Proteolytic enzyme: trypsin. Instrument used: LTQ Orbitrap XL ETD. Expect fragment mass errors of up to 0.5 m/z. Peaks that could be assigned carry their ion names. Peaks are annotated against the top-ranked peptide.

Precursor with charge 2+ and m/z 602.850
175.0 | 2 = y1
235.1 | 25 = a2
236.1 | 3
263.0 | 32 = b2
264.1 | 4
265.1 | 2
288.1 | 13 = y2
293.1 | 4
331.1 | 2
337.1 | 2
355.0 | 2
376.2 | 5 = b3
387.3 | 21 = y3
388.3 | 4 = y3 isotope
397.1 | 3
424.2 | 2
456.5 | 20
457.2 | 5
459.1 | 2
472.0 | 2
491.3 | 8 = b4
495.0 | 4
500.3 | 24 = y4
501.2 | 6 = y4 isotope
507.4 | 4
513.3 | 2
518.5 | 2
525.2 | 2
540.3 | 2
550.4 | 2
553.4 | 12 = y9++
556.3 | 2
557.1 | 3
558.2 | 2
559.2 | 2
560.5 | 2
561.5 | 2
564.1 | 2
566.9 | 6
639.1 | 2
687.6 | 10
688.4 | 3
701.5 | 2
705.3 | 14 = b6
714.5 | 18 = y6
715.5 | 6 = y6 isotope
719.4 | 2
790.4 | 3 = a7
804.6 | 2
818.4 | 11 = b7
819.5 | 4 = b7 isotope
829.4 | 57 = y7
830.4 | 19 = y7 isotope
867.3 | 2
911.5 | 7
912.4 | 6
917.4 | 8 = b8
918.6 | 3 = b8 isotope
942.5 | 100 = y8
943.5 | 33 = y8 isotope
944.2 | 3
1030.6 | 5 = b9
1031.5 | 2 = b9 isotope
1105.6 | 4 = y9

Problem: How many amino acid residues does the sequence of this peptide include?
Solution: Its length is 10 residues.

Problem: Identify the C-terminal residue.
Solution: Arginine (R).

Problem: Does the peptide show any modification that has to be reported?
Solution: No, nothing to report.

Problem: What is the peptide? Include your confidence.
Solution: VYLDDVLVLR
Confidence in the match: confident
Also possible: n/a

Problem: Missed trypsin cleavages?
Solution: Zero.

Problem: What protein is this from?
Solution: C2 domain-containing protein (TCDM_02908, V5BQ87), residues 21 to 30.

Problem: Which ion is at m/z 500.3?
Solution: Ion: y4. m/z: 500.3. Corresponds to the last 4 residues (LVLR), charge 1+.

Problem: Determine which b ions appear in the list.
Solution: b2, b3, b4, b6, b7, b8 and b9.